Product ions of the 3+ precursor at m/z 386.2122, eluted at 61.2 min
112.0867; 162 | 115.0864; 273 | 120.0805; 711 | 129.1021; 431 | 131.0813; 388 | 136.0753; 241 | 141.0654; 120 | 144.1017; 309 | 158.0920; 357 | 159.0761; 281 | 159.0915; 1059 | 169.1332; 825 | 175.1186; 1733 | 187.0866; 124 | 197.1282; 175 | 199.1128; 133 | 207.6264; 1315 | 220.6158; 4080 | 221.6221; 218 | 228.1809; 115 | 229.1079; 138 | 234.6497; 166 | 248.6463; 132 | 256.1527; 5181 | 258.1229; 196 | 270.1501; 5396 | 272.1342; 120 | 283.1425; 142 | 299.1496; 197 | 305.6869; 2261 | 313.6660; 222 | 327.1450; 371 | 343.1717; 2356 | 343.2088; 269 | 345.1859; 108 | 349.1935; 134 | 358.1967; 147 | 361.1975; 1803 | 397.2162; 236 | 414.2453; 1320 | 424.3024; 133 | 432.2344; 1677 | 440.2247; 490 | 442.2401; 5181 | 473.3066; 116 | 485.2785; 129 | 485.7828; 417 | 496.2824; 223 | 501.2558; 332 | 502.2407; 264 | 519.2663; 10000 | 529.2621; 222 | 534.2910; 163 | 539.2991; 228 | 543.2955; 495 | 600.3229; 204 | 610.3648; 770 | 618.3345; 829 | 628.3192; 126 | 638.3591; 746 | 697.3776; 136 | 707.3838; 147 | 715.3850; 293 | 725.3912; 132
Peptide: ADRVPVSAWR
Assignment confidence: confident, 99%
Next best: none
PTMs: none
Formula: C51H81N17O14
Theoretical neutral mass: 1155.6149 Da
Bond coverage: 9 of 9
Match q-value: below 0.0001
Source protein: Uroporphyrinogen decarboxylase (ABID13_000135, A0AA41FBU5)
Organism: Enterocloster citroniae
Observed mass: 1155.615 Da
Order not fixed by the main ion series: none
Ion assignments: {"imm. R-NH3": 112.0867, "y1-NH3": 158.0920, "a2": 159.0761, "imm. W": 159.0915, "int. VP-CO": 169.1332, "y1": 175.1186, "int. VP": 197.1282, "b4 2+": 221.6221, "int. AW": 258.1229, "b5 2+": 270.1501, "int. DR": 272.1342, "b3": 343.1717, "y6-H2O 2+": 349.1935, "y6 2+": 358.1967, "y2": 361.1975, "a4": 414.2453, "y3": 432.2344, "b4": 442.2401, "y8 2+": 485.7828, "y4-H2O": 501.2558, "y4-NH3": 502.2407, "y4": 519.2663, "y9-H2O 2+": 534.2910, "y9 2+": 543.2955, "y5-H2O": 600.3229, "a6": 610.3648, "y5": 618.3345, "b6": 638.3591, "y6-H2O": 697.3776, "b7-H2O": 707.3838, "y6": 715.3850, "b7": 725.3912}

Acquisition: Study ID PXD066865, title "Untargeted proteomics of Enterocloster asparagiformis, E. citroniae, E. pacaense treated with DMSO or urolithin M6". Anaerobic cultures treated 4 h with 50 µM urolithin M6 or DMSO; cells pelleted, PBS-washed, sonicated in Tris/NaCl lysis buffer with protease inhibitors; soluble proteins analysed by untargeted LC-MS/MS on an Orbitrap Fusion. Recorded for this sample: material: cell lysate; treatment: vehicle (DMSO); time: 4 h. The digesting enzyme was trypsin. Analysis was carried out on Orbitrap Fusion.